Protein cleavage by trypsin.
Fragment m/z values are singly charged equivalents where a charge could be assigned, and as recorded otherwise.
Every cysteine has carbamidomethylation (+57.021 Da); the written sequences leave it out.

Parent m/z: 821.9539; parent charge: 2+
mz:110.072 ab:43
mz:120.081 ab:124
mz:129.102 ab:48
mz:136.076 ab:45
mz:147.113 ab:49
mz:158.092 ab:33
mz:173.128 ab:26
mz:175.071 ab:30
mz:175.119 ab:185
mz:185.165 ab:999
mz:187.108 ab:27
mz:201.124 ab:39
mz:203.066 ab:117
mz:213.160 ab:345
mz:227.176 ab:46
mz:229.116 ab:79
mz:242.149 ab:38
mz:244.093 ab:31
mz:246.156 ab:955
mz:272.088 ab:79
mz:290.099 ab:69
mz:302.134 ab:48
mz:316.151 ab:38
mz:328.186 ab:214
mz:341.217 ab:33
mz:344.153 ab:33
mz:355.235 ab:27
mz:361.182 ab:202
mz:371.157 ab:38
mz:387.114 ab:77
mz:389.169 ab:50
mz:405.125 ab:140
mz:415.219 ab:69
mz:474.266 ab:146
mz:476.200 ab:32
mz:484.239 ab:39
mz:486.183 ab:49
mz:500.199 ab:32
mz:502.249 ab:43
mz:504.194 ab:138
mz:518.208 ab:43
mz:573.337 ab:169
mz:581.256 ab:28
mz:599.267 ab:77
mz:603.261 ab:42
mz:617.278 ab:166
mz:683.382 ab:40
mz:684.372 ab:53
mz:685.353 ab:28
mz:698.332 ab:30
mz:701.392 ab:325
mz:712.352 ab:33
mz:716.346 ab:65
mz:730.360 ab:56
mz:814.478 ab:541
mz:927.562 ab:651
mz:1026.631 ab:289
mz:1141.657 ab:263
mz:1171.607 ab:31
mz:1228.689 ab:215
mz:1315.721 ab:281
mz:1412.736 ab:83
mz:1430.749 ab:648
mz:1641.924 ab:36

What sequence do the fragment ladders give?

The neutral mass calculated from the precursor m/z 821.9539 and charge 2+ is 1641.893 Da.

The y series goes from the C-terminus, and its starting value is water plus a proton (19.018):
y1 175.119: +156.101 = R
y2 246.156: +71.037 = A
y3 361.182: +115.026 = D
y4 474.266: +113.084 = L/I
y5 573.337: +99.071 = V
y6 701.392: +128.055 = Q
y7 814.478: +113.086 = L/I
y8 927.562: +113.084 = L/I
y9 1026.631: +99.069 = V
y10 1141.657: +115.026 = D
y11 1228.689: +87.032 = S
y12 1315.721: +87.032 = S
y13 1430.749: +115.028 = D
Last y -> MH+ (whole peptide): 212.15 = a mass that would fit L/I + V

b ions: N-terminus first, starting mass one proton (1.007):
b2 213.160: +212.153 = a mass that would fit L/I + V
b3 328.186: +115.026 = D
b4 415.219: +87.033 = S
b5 502.249: +87.030 = S
b6 617.278: +115.029 = D
b7 716.346: +99.068 = V

The steps fix [212.153]DSSDVLLQVLDAR, where a mass stands for residues that they leave open. Any L could be I.

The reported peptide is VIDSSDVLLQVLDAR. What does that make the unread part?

212.153: VI, 212.152 by calculation
Total: 1641.894 Da calculated, 1641.893 Da from the precursor.

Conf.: 0.99
Fragment ions:
158.092: y1-NH3
175.071: internal SS
175.119: y1
185.165: a2
201.124: internal ID-CO
203.066: internal DS
213.160: b2
227.176: internal LL
229.116: internal ID
242.149: internal LQ
246.156: y2
272.088: internal DSS-H2O
290.099: internal DSS
302.134: internal SDV
316.151: internal IDS
328.186: b3
341.217: internal LQV
344.153: y3-NH3
355.235: internal LLQ
361.182: y3
389.169: internal SSDV
405.125: internal DSSD
415.219: b4
474.266: y4
484.239: b5-H2O
502.249: b5
573.337: y5
599.267: b6-H2O
617.278: b6
683.382: y6-H2O
684.372: y6-NH3
698.332: b7-H2O
701.392: y6
716.346: b7
814.478: y7
927.562: y8
1026.631: y9
1141.657: y10
1228.689: y11
1315.721: y12
1412.736: y13-H2O
1430.749: y13